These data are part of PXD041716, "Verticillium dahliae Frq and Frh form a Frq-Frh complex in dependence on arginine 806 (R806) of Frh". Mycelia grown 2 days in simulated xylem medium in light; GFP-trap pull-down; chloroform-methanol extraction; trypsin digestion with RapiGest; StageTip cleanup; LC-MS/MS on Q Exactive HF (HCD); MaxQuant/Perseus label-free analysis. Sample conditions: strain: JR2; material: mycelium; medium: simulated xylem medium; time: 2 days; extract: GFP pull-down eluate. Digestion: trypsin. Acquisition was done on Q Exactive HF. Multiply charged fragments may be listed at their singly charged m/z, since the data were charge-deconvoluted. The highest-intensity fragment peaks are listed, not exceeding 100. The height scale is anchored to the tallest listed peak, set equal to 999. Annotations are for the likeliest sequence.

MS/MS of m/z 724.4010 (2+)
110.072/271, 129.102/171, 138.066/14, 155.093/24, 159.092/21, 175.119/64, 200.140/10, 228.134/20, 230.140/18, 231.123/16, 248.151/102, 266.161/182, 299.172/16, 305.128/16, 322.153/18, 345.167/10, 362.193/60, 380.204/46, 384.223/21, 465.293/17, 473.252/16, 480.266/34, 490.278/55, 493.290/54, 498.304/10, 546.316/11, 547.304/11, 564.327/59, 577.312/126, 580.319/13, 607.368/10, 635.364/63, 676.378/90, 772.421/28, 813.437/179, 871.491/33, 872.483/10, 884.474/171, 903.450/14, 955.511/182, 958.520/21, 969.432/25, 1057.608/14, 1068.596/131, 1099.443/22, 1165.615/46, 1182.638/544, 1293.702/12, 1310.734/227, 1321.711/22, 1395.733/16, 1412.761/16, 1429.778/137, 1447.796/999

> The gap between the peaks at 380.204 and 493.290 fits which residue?
A difference of 113.086 is observed; it matches leucine or isoleucine (L/I), residue mass 113.084.

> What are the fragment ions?
175.119 (y1+), 490.278 (y4+), 577.312 (y5+), 676.378 (y6+), 813.437 (y7+), 884.474 (y8+), 955.511 (y9+), 1068.596 (y10+), 1182.638 (y11+), 1310.734 (y12+), 266.161 (b2+), 380.204 (b3+), 493.290 (b4+), 564.327 (b5+), 635.364 (b6+), 772.421 (b7+), 871.491 (b8+), 958.520 (b9+), 473.252 (y4-NH3+), 1165.615 (y11-NH3+), 1293.702 (y12-NH3+), 248.151 (b2-H2O+), 362.193 (b3-H2O+), 546.316 (b5-H2O+), 547.304 (b5-NH3+), 465.293 (a4+), 607.368 (a6+), 1447.796 (precursor+), 200.140 (NL-CO internal), 228.134 (NL internal), 299.172 (NLA internal), 110.072 (immonium H)

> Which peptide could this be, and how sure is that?
HKNLAAHVSPAFR
Est. probability: 99%
Could also be: nothing close

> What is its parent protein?
Small ribosomal subunit protein uS17 N-terminal domain-containing protein (BJF96_g4375, A0A2J8F4N5), residues 108 to 120.

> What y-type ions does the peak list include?
y1, y4, y5, y6, y7, y8, y9, y10, y11 and y12.

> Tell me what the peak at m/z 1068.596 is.
m/z 1068.596 is y10+: the last 10 residues (LAAHVSPAFR), charge 1+.

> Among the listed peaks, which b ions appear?
b2, b3, b4, b5, b6, b7, b8 and b9.